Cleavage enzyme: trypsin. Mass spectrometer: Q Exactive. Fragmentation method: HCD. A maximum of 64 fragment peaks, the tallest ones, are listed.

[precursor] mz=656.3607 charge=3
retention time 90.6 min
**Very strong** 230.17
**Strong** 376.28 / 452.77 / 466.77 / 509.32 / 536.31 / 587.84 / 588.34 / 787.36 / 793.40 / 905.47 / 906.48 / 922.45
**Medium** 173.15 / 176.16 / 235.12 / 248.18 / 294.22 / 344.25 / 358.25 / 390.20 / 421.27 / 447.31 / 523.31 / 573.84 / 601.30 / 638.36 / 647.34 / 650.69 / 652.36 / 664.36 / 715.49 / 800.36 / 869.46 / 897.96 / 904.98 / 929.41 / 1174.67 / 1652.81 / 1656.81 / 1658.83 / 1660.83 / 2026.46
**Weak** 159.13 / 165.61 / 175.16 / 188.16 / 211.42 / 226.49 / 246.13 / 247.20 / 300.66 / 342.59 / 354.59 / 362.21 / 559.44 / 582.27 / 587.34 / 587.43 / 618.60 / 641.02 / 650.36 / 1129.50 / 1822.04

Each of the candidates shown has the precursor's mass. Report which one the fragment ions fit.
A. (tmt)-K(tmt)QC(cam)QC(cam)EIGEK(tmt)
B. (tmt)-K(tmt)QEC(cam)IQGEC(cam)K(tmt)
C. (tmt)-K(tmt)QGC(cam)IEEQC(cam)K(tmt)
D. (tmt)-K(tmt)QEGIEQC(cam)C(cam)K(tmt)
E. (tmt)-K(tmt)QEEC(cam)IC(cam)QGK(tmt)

(C)
Matching the b and y ions to the spectrum gives 5 for A, 6 for B, 14 for C, 6 for D and 5 for E.

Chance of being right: 0.99
Assigned peaks:
| m/z | ion |
|---|---|
| 376.28 | y_1 |
| 536.31 | y_2 |
| 664.36 | y_3 |
| 793.40 | y_4 |
| 922.45 | y_5 |
| 587.43 | b_1 |
| 294.22 | b_1^2 |
| 715.49 | b_2 |
| 358.25 | b_2^2 |
| 466.77 | b_4^2 |
| 523.31 | b_5^2 |
| 1174.67 | b_6 |
| 587.84 | b_6^2 |
| 652.36 | b_7^2 |
| 647.34 | y_3-NH3 |
| 559.44 | a_1 |
| 650.36 | p-H2O^3 |
| 650.69 | p-NH3^3 |
| 230.17 | intact tag |
| 588.34 | b_6^2 isotope |